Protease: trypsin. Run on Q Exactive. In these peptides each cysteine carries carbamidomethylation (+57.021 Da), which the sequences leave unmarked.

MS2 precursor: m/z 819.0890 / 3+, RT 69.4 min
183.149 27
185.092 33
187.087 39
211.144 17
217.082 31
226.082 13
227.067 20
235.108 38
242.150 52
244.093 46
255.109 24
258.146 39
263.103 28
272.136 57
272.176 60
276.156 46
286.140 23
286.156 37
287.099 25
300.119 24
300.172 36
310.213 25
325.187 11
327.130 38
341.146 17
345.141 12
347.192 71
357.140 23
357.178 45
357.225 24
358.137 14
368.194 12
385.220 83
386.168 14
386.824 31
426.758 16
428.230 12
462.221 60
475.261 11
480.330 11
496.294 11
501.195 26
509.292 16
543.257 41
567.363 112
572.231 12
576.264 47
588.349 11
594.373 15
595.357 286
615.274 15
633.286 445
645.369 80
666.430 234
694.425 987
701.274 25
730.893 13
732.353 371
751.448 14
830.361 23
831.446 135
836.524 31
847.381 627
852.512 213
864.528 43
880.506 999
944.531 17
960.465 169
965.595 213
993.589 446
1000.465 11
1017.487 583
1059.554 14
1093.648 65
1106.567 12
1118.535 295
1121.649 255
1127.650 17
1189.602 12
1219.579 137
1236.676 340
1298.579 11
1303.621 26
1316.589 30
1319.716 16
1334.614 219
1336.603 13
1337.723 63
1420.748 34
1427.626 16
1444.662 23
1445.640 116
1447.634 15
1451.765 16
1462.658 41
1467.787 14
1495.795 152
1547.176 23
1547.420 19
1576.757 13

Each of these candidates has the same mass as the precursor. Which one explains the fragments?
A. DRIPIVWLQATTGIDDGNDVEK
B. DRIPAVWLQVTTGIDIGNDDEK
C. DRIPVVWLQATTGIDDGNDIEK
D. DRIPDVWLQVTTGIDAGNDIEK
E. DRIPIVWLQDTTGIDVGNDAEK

Answer: E, DRIPIVWLQDTTGIDVGNDAEK.

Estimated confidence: very strong, 99%
Peak assignments:
183.149  internal IP-28
211.144  internal IP
217.082  internal DT
242.150  internal LQ
244.093  internal QD
255.109  b2-17
258.146  y2-18
272.136  b2
272.176  internal WL-28
276.156  y2
286.140  internal GID
286.156  internal VW
287.099  internal GND
300.172  internal WL
310.213  internal PIV
327.130  internal QDT-18
345.141  internal QDT
347.192  y3
357.178  internal LQD
357.225  a3
358.137  internal GNDA
368.194  b3-17
385.220  b3
386.168  internal DVGN
428.230  internal WLQ
462.221  y4
480.330  internal RIPI
496.294  internal PIVW
543.257  internal WLQD
567.363  a5
576.264  y5
595.357  b5
615.274  y6-18
633.286  y6
666.430  a6
694.425  b6
732.353  y7
830.361  y8-17
847.381  y8
852.512  a7
880.506  b7
960.465  y9
965.595  a8
993.589  b8
1000.465  y10-17
1017.487  y10
1093.648  a9
1118.535  y11
1121.649  b9
1219.579  y12
1236.676  b10
1316.589  y13-18
1319.716  b11-18
1334.614  y13
1337.723  b11
1444.662  y14-18
1445.640  y14-17
1462.658  y14
1495.795  b13